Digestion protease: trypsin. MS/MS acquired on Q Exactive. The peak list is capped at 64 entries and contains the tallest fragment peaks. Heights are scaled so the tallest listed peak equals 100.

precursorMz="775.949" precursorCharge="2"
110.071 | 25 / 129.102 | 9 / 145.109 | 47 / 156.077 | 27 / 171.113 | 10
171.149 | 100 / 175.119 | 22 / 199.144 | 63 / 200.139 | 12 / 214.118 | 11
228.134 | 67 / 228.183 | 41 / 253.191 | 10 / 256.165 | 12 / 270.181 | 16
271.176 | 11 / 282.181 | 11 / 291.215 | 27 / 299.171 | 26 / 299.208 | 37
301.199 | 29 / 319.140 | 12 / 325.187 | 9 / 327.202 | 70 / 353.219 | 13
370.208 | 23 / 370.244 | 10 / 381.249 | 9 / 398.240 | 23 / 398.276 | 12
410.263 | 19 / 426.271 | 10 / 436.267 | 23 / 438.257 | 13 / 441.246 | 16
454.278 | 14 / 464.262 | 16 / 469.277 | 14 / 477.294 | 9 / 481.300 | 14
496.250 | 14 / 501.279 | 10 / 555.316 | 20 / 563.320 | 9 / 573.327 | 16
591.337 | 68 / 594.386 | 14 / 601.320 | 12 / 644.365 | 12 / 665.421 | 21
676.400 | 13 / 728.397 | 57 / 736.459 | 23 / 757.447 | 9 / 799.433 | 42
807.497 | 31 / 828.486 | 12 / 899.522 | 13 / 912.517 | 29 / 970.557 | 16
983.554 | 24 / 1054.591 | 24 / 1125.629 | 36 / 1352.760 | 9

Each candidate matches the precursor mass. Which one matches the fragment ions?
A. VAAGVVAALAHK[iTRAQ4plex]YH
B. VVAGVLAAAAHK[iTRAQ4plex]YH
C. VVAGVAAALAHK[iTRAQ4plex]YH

VVAGVAAALAHK[iTRAQ4plex]YH, listed as C.

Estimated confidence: very high
Peak assignments: 156.077 = y(1); 319.140 = y(2); 591.337 = y(3); 728.397 = y(4); 799.433 = y(5); 912.517 = y(6); 983.554 = y(7); 1054.591 = y(8); 1125.629 = y(9); 563.320 = y(9)^2; 1352.760 = y(12); 199.144 = b(2); 270.181 = b(3); 327.202 = b(4); 426.271 = b(5); 573.327 = y(3)-H2O; 171.149 = a(2); 299.208 = a(4); 398.276 = a(5); 171.113 = internal VA; 214.118 = internal AAA; 228.134 = internal VAG; 256.165 = internal AAL; 299.171 = internal AGVA; 410.263 = internal HK[iTRAQ4plex]; 436.267 = internal K[iTRAQ4plex]Y; 481.300 = internal AHK[iTRAQ4plex]; 594.386 = internal LAHK[iTRAQ4plex]; 644.365 = internal AHK[iTRAQ4plex]Y; 110.071 = imm H; 145.109 = intact tag